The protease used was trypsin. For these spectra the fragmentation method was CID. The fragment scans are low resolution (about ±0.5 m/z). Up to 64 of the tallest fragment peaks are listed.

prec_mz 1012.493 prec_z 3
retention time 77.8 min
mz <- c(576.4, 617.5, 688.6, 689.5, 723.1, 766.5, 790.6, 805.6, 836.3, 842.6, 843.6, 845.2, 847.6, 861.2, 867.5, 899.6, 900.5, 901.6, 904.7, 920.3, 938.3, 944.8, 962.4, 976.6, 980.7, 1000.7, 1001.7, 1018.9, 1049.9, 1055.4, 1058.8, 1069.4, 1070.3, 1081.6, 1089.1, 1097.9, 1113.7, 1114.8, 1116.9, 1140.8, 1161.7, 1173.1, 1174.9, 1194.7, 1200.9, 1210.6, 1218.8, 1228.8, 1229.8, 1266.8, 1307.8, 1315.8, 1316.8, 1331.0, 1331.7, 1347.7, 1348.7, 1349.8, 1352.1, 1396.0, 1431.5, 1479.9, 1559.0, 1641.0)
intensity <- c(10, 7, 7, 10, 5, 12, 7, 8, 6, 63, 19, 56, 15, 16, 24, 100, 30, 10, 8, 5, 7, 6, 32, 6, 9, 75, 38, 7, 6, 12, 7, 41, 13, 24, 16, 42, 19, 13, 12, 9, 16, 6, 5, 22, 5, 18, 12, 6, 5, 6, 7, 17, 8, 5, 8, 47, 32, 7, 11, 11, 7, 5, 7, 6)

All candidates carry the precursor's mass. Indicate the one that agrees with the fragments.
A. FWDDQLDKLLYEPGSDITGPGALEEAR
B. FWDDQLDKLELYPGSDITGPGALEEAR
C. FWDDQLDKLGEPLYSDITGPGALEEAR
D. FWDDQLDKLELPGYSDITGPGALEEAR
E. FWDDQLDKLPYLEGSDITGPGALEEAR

Final answer: C, FWDDQLDKLGEPLYSDITGPGALEEAR. Matched b and y fragment ions: 26 for A, 26 for B, 30 for C, 26 for D and 26 for E.

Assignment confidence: 99%
Annotated peaks:
m/z 617.5: y5
m/z 688.6: y6
m/z 723.1: b12 2+
m/z 805.6: b6
m/z 842.6: y8
m/z 843.6: y8 isotope
m/z 845.2: y16 2+
m/z 861.2: b14 2+
m/z 899.6: y9
m/z 900.5: y9 isotope
m/z 904.7: b15 2+
m/z 938.3: y18 2+
m/z 962.4: b16 2+
m/z 1000.7: y10
m/z 1001.7: y10 isotope
m/z 1018.9: b17 2+
m/z 1049.9: y20-H2O 2+
m/z 1058.8: y20 2+
m/z 1069.4: b18 2+
m/z 1097.9: b19 2+
m/z 1113.7: y11
m/z 1114.8: y11 isotope
m/z 1161.7: b9
m/z 1173.1: y22 2+
m/z 1174.9: b21 2+
m/z 1218.8: b10
m/z 1228.8: y12
m/z 1229.8: y12 isotope
m/z 1266.8: b23 2+
m/z 1315.8: y13
m/z 1316.8: y13 isotope
m/z 1347.7: b11
m/z 1348.7: b11 isotope
m/z 1352.1: y25 2+
m/z 1396.0: b25 2+
m/z 1431.5: b26 2+